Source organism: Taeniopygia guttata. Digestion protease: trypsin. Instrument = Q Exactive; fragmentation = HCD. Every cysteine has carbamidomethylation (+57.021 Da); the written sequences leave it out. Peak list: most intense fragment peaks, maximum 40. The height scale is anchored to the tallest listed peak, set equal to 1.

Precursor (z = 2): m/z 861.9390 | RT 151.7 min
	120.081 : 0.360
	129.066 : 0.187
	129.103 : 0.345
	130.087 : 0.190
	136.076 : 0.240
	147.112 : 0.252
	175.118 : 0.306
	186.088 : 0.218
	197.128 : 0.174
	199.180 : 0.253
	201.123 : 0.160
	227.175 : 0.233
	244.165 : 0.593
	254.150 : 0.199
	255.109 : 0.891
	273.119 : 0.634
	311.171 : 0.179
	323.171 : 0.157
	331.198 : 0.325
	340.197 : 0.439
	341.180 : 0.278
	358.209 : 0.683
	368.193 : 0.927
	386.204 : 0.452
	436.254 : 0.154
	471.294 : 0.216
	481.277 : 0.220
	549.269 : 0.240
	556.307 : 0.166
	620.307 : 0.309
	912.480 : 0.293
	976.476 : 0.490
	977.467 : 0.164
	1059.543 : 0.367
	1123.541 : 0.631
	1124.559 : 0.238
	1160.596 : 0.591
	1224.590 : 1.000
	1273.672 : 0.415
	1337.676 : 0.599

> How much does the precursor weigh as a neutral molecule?
1721.863 Da, found by subtracting 1.00728 from the m/z and multiplying the difference by 2.

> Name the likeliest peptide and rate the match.
AGGSILTFDQLAM(ox)ASPK
Probability correct: 99%
Other candidates: -

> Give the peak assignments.
immonium F	120.081
b2	129.066
y1-H2O	129.103
y1-NH3	130.087
y1	147.112
b3	186.088
int(IL-CO)	199.180
int(SI)	201.123
int(IL)	227.175
y2	244.165
b4-H2O	255.109
b4	273.119
y3	331.198
a5	358.209
b5-H2O	368.193
b5	386.204
b6-H2O	481.277
y5	549.269
y6-CH4SO	556.307
y6	620.307
y9-CH4SO	912.480
y9	976.476
y10-CH4SO	1059.543
y10	1123.541
y11-CH4SO	1160.596
y11	1224.590
y12-CH4SO	1273.672
y12	1337.676

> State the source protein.
Large ribosomal subunit protein uL15/eL18 domain-containing protein (A0A674GE45), residues 116 to 132.

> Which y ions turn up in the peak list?
y1, y2, y3, y5, y6, y9, y10, y11 and y12.

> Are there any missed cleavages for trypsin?
No missed sites.

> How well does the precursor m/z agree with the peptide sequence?
The theoretical m/z is 861.9402, which gives an error of -1.4 ppm.